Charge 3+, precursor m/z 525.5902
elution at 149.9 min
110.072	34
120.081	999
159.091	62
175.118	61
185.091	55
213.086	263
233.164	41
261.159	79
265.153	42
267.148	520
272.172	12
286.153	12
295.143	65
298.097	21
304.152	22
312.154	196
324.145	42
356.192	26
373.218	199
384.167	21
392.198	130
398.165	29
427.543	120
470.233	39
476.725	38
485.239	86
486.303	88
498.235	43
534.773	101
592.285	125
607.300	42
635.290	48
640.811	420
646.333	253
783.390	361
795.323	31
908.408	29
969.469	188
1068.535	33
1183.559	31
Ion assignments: 175.118 (y1 +R); 373.218 (y3 +PT); 486.303 (y4 +L); 646.333 (y5 +C(+57.02)); 783.390 (y6 +H); 969.469 (y7 +W); 485.239 (y7++); 1068.535 (y8 +V); 534.773 (y8++); 1183.559 (y9 +D); 592.285 (y9++); 640.811 (y10++ +P); 427.543 (y10+++); 295.143 (b2 +FF); 392.198 (b3 +P); 356.192 (y3-NH3); 476.725 (y7-NH3++); 267.148 (a2); 185.091 (int. PD-CO); 213.086 (int. PD); 286.153 (int. VW); 298.097 (int. HC(+57.02)); 312.154 (int. PDV); 324.145 (int. WH); 498.235 (int. PDVW); 635.290 (int. PDVWH); 795.323 (int. PDVWHC(+57.02)); 110.072 (imm. H); 120.081 (imm. F); 159.091 (imm. W)
First choice: FFPDVWHC(+57.02)LPTR, probability 0.99
Modified residues: carbamidomethylation on C8 | Formula: C75H103N19O17S | Precursor error: -0.8 ppm | Bond coverage: 9 of 11 | Protein: Cell division cycle and apoptosis regulator protein 1 (CCAR1, Q8IX12) | Order taken from the database: P10-T11

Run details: The biological material was derived from Homo sapiens. The sample: strain: K562; treatment: none (nuclear proteome); extract: nuclear extract, FASP digest; method: label-free, SAX fractionation; fraction: SAX pH 5. Precursors were fragmented using HCD.